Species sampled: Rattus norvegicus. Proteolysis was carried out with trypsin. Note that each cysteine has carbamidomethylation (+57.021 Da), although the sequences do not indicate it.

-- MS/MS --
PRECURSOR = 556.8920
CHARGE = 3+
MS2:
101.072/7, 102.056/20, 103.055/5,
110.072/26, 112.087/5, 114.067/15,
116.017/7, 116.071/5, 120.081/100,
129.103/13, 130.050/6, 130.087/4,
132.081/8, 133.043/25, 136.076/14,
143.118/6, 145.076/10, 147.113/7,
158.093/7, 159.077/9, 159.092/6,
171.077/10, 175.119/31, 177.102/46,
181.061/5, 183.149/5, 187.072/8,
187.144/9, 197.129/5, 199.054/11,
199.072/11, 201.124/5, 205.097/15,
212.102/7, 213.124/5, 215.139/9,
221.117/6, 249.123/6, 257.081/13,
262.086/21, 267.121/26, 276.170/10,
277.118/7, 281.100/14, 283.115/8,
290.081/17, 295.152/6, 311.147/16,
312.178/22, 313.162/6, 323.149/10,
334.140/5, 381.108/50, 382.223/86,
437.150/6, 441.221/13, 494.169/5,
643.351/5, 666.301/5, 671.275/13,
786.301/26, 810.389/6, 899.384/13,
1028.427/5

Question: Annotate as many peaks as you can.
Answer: y1 +R = 175.119, y2 +H = 312.178, y3 +E = 441.221, y3^2 = 221.117, y5 +DD = 671.275, y6 +D = 786.301, y7 +L = 899.384, y8 +E = 1028.427, b2 +CE = 290.081, b3 +F = 437.150, b4 +G = 494.169, y1-NH3 = 158.093, y2-NH3 = 295.152, a1 = 133.043, a2 = 262.086, internal EFG = 334.140, E immonium = 102.056, H immonium = 110.072, R-NH3 immonium = 112.087, F immonium = 120.081

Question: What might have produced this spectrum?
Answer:
  CEFGFELDDDEHR	99%

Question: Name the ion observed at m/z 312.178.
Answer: Peak m/z 312.178 -> y2: the last 2 residues (HR), charge 1+.